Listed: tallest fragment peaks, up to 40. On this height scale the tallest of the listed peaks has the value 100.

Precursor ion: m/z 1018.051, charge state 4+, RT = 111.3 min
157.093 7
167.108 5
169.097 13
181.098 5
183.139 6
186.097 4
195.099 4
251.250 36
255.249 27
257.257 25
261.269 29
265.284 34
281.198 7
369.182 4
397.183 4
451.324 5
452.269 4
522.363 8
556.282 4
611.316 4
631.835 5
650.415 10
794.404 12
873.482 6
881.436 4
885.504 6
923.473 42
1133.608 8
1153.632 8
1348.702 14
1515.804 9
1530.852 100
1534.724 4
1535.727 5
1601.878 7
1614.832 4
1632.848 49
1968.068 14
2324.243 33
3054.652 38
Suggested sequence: [+304.2071]-TQSSSQPLQSGQVLPSATPTPAAPPTSQQELQAK[+304.2071]
Confidence in the match: 0.90
Mods: a TMTpro tag on the N-terminus and a TMTpro tag on K34
Molecular formula: C163[13C]14H292N44[15N]4O60
Cleavages seen: 11 of 33
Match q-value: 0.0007
Species: Cricetulus griseus
Precursor neutral mass: 4068.175 Da
Explained peaks: PA internal (169.097), y1 (451.324), y2 (522.363), PLQSGQ internal (611.316), y3 (650.415), b6 (923.473), b8 (1133.608), b10 (1348.702), y11 (1530.852), y12 (1601.878), b13-H2O (1614.832), b13 (1632.848), y16 (1968.068), y20 (2324.243)

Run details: organism=Cricetulus griseus. Cleaved with trypsin. Instrument: timsTOF Pro.